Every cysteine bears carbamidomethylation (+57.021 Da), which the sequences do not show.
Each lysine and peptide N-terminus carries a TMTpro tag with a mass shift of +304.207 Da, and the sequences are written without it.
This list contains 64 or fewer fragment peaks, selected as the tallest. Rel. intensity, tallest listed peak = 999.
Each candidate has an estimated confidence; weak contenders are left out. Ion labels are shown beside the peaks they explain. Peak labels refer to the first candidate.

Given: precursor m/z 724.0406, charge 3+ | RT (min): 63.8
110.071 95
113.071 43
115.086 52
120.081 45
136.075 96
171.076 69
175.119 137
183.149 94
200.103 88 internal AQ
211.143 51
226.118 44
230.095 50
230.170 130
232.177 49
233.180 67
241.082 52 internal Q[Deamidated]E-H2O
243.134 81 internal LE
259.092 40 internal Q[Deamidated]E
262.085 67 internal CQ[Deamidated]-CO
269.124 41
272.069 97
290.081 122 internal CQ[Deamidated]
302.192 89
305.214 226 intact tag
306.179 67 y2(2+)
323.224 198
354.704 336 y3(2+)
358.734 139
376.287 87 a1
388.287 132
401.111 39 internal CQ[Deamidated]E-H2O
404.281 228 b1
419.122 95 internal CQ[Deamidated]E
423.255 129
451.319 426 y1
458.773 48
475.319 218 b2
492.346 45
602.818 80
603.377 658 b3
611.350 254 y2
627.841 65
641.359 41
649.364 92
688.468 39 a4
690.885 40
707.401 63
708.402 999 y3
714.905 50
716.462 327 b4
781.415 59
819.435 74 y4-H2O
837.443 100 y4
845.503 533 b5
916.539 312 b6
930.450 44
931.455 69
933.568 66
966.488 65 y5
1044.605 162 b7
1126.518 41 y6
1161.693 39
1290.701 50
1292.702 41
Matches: {"VAQLEAQCQ[Deamidated]EPCK": "99%"}
Modifications: deamidation on Q9 | Monoisotopic mass: 2169.1055 Da | Explained intensity: 68% | Backbone bonds with an ion: 12 of 12 | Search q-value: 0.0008 | Species: Homo sapiens | Precursor neutral mass: 2169.100 Da | Stretches of unproven order: none

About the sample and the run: The analysed material came from Homo sapiens. Digest: trypsin. Instrument and fragmentation method: Orbitrap Exploris 480, HCD.